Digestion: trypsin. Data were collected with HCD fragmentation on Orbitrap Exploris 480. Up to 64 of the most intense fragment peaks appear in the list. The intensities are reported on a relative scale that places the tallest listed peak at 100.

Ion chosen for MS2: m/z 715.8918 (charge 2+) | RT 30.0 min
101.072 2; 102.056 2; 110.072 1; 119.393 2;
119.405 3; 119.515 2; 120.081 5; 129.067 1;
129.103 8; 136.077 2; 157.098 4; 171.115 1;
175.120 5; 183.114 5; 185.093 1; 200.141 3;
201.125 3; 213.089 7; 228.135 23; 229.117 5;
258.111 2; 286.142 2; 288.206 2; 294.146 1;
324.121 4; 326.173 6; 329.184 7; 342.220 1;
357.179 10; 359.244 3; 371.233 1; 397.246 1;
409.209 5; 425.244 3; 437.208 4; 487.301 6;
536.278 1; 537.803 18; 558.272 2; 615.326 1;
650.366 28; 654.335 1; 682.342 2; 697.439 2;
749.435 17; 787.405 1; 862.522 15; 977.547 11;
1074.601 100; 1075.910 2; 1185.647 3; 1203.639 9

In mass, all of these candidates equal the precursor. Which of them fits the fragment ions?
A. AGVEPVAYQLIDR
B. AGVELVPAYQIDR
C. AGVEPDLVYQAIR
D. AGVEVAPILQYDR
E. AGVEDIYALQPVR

Which one? C, AGVEPDLVYQAIR.

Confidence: 0.99
Matched peaks:
mz,ion
101.07,a(2)
102.06,immonium E
129.07,b(2)
129.10,internal GV-CO
136.08,immonium Y
157.10,internal GV
175.12,y(1)
185.09,internal PD-CO
200.14,a(3)
213.09,internal PD
228.14,b(3)
286.14,internal GVE
288.21,y(2)
326.17,internal VEP
329.18,a(4)
342.22,y(3)-NH3
357.18,b(4)
359.24,y(3)
425.24,internal PDLV
487.30,y(4)
537.80,y(9)²⁺
650.37,y(5)
682.34,b(7)
749.44,y(6)
862.52,y(7)
977.55,y(8)
1074.60,y(9)
1203.64,y(10)